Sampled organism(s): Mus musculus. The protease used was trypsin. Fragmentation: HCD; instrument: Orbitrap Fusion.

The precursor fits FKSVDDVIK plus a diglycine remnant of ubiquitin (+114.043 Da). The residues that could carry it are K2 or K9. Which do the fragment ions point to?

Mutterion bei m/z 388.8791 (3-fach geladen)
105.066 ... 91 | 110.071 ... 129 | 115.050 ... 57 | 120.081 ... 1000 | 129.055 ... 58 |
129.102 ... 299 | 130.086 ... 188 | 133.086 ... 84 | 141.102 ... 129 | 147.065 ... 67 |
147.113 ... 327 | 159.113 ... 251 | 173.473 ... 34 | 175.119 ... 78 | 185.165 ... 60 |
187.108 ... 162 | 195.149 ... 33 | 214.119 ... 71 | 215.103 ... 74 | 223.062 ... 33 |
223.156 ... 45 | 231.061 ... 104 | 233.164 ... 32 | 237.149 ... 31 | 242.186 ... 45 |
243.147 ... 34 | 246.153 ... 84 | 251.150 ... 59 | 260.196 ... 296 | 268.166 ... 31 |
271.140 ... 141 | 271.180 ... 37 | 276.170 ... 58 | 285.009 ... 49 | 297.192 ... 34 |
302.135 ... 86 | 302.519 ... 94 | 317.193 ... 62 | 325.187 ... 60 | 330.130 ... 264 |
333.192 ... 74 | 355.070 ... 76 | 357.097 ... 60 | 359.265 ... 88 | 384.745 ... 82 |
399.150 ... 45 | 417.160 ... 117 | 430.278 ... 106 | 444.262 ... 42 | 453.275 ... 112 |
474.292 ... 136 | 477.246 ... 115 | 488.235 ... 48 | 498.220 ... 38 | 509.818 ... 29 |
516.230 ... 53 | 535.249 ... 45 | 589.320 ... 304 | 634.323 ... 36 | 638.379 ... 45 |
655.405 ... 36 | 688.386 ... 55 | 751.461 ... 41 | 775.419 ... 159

ion(s): y1 at 147.113, y2 at 260.196 and y5 at 589.320 | fits: K2 | does not fit: K9. Result: site K2, FK(gg)SVDDVIK.

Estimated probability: 0.99
Peak labels: Imm-F at 120.081; y1-H2O at 129.102; y1-NH3 at 130.086; y1 at 147.113; y2-H2O at 242.186; y2 at 260.196; internal SVD at 302.135; internal VDD at 330.130; y3 at 359.265; internal SVDD at 417.160; y4 at 474.292; b3 at 477.246; y5 at 589.320; y6 at 688.386; y7 at 775.419